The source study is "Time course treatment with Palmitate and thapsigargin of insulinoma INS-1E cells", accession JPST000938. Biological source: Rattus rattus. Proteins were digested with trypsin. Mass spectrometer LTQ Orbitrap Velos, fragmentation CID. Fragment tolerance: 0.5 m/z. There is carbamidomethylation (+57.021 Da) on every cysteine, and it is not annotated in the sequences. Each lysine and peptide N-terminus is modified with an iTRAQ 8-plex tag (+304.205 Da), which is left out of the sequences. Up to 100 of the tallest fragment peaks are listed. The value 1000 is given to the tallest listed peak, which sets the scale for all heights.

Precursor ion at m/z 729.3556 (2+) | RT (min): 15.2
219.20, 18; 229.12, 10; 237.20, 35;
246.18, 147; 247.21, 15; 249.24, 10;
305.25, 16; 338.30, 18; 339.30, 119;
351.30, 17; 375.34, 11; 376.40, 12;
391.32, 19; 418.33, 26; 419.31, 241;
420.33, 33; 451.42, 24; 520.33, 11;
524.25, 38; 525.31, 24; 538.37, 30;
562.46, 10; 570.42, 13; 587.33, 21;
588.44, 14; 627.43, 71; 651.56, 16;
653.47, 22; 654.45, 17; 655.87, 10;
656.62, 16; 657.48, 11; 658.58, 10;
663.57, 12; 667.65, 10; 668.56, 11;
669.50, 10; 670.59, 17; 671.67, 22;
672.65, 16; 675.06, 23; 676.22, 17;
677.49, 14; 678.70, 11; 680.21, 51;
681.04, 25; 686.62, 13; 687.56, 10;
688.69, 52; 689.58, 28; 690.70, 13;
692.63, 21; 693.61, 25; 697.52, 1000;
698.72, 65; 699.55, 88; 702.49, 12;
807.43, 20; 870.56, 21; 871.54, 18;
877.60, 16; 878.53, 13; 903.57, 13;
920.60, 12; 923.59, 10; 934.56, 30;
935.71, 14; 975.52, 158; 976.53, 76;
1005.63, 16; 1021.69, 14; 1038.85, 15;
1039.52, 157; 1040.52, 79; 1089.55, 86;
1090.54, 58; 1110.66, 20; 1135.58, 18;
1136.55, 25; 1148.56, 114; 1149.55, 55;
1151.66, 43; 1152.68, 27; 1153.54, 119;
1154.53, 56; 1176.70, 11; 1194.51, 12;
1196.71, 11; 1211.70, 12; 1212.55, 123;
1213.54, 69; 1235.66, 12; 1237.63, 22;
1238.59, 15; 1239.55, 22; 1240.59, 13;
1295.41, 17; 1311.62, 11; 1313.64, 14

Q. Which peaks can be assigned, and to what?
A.
246.18  y2
419.31  b1
420.33  b1 isotope
524.25  y4
587.33  b3
934.56  b6
935.71  b6 isotope
1039.52  y9
1040.52  y9 isotope
1212.55  b8
1213.54  b8 isotope

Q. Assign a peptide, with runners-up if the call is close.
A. NPAM[Oxidation]AEYDAR - fairly confident